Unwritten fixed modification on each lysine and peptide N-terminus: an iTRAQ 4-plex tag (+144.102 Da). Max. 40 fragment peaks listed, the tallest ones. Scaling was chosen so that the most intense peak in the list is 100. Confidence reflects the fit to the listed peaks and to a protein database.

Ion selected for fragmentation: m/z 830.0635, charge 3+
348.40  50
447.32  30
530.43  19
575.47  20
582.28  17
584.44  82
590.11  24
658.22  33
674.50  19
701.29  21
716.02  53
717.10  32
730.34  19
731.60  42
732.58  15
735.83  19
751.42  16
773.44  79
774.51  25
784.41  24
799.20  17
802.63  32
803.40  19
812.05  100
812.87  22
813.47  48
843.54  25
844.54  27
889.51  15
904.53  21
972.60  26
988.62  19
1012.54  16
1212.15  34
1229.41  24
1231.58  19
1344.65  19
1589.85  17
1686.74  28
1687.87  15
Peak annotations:
  584.44 y4
  773.44 b6
  348.40 y2
  731.60 y5
  802.63 y6
  447.32 y3
  1686.74 b15
  844.54 b7
  972.60 b18-98(2+)
  774.51 b6 isotope
  784.41 y6-18
  674.50 b5
  530.43 b3
  988.62 y8
  1231.58 y11-98
  1012.54 b9-18 or b18-18(2+)
  732.58 y5 isotope
  1687.87 b15 isotope
Suggested sequence: HTFSGVASVESSS[Phospho]GEAFHVGK, 30%; alternatively HTFSGVASVESS[Phospho]SGEAFHVGK, 30%; alternatively HTFSGVASVES[Phospho]SSGEAFHVGK, 30%; alternatively HTFSGVAS[Phospho]VESSSGEAFHVGK, 5%
The fragments leave the site open.
Organism: Bos taurus

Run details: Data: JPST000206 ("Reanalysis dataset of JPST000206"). Organism: Homo sapiens. Sample details: strain: HCT116; material: cells; extract: IMAC phosphopeptide enrichment; itraq mix: metastatic clone (116, 117) and non-metastatic parent clone (114, 115). Protein digestion was performed with trypsin. The mass spectrometer was LTQ Orbitrap Velos. MS2 resolution: low (0.5 m/z tolerance).